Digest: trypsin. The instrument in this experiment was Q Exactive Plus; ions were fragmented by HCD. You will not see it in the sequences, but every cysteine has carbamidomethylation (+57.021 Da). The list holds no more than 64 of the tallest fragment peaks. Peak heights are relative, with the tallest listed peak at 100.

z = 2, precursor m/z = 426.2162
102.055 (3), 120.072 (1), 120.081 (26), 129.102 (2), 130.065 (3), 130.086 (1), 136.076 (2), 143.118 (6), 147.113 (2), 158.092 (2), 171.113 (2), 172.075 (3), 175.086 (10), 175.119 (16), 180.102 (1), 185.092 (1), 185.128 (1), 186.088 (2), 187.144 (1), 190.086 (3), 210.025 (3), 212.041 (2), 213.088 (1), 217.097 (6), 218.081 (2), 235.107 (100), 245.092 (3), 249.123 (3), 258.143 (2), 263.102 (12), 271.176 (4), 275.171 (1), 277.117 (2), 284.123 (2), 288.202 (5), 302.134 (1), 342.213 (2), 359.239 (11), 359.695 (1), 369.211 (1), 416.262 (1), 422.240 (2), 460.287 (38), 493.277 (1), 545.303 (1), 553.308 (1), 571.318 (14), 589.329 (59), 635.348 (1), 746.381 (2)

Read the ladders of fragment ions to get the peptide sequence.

The precursor at m/z 426.2162 with charge 2+ has a neutral mass of 850.418 Da.

Reading from the C-terminal end, the y series starts at water plus a proton (19.018):
y1 175.119: +156.101 = R
y2 288.202: +113.083 = L/I
y3 359.239: +71.037 = A
y4 460.287: +101.048 = T
y5 589.329: +129.042 = E
The gap from the last y ion to the whole peptide (MH+) is 262.10, which corresponds to a gap consistent with D + F, or M + M

Result: [262.10]ETALR, incomplete where a mass is shown. Each L may be isoleucine.

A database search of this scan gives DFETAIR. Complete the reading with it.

262.10 = DF (calculated 262.095)
Its calculated mass is 850.418 Da, and the precursor gives 850.418.

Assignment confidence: very strong
Fragment assignments: 235.107 a2 | 589.329 y5 | 460.287 y4 | 120.081 immonium F | 175.119 y1 | 571.318 y5-H2O | 263.102 b2 | 359.239 y3 | 288.202 y2 | 271.176 y2-NH3 | 245.092 b2-H2O | 249.123 int FE-CO | 102.055 immonium E | 158.092 y1-NH3 | 342.213 y3-NH3 | 284.123 int ETA-H2O | 277.117 int FE | 302.134 int ETA | 359.695 y6-H2O(2+) | 185.128 int AI